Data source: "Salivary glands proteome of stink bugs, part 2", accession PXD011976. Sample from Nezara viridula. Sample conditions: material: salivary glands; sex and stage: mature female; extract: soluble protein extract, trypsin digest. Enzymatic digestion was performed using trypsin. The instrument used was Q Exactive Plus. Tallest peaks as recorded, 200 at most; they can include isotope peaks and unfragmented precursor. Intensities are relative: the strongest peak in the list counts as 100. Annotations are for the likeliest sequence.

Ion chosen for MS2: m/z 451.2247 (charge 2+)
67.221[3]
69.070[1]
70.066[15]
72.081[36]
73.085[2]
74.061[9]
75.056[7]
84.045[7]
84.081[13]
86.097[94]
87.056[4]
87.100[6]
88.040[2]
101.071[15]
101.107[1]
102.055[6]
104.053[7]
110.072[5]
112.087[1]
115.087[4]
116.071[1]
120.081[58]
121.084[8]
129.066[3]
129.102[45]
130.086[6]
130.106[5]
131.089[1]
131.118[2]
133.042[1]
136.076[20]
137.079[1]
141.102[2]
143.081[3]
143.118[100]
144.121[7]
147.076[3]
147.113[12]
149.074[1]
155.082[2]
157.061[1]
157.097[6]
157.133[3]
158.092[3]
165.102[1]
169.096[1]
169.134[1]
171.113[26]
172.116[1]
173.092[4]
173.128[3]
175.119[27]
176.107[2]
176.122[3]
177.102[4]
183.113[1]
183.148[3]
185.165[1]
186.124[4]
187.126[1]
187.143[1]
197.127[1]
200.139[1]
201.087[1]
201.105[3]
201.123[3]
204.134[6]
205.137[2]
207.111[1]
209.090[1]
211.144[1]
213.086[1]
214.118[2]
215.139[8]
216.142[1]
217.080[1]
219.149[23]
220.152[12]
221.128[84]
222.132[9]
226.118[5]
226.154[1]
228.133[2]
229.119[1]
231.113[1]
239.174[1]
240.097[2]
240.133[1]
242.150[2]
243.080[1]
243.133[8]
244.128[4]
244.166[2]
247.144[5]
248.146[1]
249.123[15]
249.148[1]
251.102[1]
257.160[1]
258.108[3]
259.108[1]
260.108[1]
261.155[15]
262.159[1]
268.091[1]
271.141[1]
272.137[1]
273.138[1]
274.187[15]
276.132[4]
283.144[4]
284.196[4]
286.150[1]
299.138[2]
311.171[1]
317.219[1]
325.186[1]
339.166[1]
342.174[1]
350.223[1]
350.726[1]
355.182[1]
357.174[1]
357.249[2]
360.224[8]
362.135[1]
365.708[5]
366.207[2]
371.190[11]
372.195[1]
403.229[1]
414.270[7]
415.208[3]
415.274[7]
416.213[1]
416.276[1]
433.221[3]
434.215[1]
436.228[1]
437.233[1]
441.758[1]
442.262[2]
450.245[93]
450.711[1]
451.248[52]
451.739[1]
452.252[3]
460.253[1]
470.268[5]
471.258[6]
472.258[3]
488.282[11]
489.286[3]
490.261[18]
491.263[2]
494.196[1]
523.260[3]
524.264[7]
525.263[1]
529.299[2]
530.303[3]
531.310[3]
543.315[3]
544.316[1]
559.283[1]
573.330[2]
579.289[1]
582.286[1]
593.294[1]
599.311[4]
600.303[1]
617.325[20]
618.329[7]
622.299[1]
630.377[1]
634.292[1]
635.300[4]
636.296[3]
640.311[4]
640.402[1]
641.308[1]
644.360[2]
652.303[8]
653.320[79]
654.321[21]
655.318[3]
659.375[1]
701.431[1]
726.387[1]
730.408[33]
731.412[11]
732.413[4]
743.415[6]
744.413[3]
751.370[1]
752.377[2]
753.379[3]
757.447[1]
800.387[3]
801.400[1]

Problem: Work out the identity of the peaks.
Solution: imm V 72.081 | imm V iso1 73.085 | a1 74.061 | imm E-H2O 84.045 | imm E 102.055 | imm R-NH3 112.087 | imm F 120.081 | imm F iso1 121.084 | imm Y 136.076 | imm Y iso1 137.079 | y1-NH3 158.092 | y1 175.119 | y1 iso1 176.122 | a2 221.128 | a2 iso1 222.132 | b2-H2O 231.113 | b2 249.123 | y2-NH3 257.160 | y2 274.187 | y3 403.229 | y4 490.261 | y4 iso1 491.263 | y5 653.320 | y5 iso1 654.321 | y6 800.387

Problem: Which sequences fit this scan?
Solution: TFYSEVR
Assignment confidence: very strong
Looks chimeric with: GVNVDPIGK, 2+, precursor 449.75. Ions: y1 147.113 | b2 157.097 | y2 204.134 | b3 271.141 | y3 317.219 | y4 414.270 | y5 529.299 | b6 582.286